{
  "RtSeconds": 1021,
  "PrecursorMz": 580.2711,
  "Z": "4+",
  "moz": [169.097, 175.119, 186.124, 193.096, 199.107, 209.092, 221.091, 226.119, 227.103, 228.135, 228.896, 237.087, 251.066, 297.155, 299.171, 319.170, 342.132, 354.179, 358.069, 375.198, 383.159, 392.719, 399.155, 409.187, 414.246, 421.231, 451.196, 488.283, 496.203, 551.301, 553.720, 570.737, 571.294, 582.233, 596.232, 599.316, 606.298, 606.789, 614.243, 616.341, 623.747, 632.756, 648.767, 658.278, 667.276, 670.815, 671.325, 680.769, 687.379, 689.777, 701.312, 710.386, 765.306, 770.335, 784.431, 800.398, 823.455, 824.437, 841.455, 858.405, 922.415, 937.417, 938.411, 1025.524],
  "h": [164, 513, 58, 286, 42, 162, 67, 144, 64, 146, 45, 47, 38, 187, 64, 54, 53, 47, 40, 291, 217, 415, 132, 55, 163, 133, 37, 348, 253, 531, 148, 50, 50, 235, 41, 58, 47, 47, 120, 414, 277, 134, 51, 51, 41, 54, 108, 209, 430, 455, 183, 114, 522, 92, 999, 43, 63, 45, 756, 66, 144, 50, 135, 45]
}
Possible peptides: {"HM(+15.99)TGHGQPEN(+0.98)GTNVGPAQIAER": 0.75, "HMTGH(+15.99)GQPEN(+0.98)GTNVGPAQIAER": 0.10, "H(+15.99)MTGHGQPEN(+0.98)GTNVGPAQIAER": 0.10}
The doubt is over which residue is modified.
Precursor neutral mass: 2317.055 Da
Explained peaks (best match): 169.097: internal PA, 175.119: y1, 199.107: internal PE-CO, 209.092: internal PE-H2O, 226.119: internal QP, 227.103: internal PE, 297.155: internal PAQ, 342.132: internal PEN(+0.98), 354.179: internal GPAQ, 375.198: y3, 383.159: b7 2+, 392.719: y7 2+, 399.155: internal PEN(+0.98)G, 421.231: y8 2+, 488.283: y4, 496.203: b9 2+, 553.720: b10 2+, 582.233: b11 2+, 599.316: y5-NH3, 614.243: internal PEN(+0.98)GTN, 616.341: y5, 623.747: b12-H2O 2+, 632.756: b12 2+, 680.769: b13-H2O 2+, 687.379: y6, 689.777: b13 2+, 701.312: b7-CH4SO, 765.306: b7, 784.431: y7, 841.455: y8

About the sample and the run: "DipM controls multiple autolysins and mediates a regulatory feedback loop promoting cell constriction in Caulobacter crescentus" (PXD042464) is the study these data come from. Taxon: Caulobacter vibrioides. Experimental condition: strain: NA1000 derivative; material: cells; extract: anti-FLAG co-immunoprecipitation after formaldehyde crosslinking. Proteolysis was carried out with trypsin. Spectra from Q Exactive Plus, fragmentation method HCD.